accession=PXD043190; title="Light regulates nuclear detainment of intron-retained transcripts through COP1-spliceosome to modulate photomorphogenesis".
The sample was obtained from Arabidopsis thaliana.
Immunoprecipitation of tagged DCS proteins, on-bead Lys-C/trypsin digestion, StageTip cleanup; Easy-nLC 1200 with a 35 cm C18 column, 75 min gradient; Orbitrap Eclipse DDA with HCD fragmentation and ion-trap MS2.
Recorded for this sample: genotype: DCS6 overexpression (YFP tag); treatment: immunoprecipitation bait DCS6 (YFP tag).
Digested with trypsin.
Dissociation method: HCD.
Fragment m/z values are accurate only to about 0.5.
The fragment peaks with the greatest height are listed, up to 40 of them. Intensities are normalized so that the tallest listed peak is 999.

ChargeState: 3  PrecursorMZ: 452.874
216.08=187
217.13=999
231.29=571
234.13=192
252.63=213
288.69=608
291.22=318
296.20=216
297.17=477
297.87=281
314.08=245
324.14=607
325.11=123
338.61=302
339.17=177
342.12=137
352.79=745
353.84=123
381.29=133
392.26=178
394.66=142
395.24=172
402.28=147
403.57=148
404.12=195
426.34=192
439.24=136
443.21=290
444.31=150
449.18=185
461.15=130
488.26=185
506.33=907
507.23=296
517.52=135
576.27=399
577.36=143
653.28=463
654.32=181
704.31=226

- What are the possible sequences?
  {"HWHDQFGGTGSK": "near certain, 99%"}

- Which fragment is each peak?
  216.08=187 ?
217.13=999 y2-NH3
231.29=571 b3^2+
234.13=192 y2
252.63=213 ?
288.69=608 b4^2+
291.22=318 y3
296.20=216 a2
297.17=477 ?
297.87=281 ?
314.08=245 ?
324.14=607 b2
325.11=123 ?
338.61=302 ?
339.17=177 ?
342.12=137 ?
352.79=745 b5^2+
353.84=123 ?
381.29=133 ?
392.26=178 y4
394.66=142 ?
395.24=172 ?
402.28=147 ?
403.57=148 ?
404.12=195 ?
426.34=192 b6^2+
439.24=136 ?
443.21=290 b3-H2O
444.31=150 ?
449.18=185 y5 or y9^2+
461.15=130 b3
488.26=185 ?
506.33=907 y6
507.23=296 y6 isotope
517.52=135 y10^2+
576.27=399 b4
577.36=143 b4 isotope
653.28=463 y7
654.32=181 y7 isotope
704.31=226 b5

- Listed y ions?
  y2, y3, y4, y6, y7 and y10.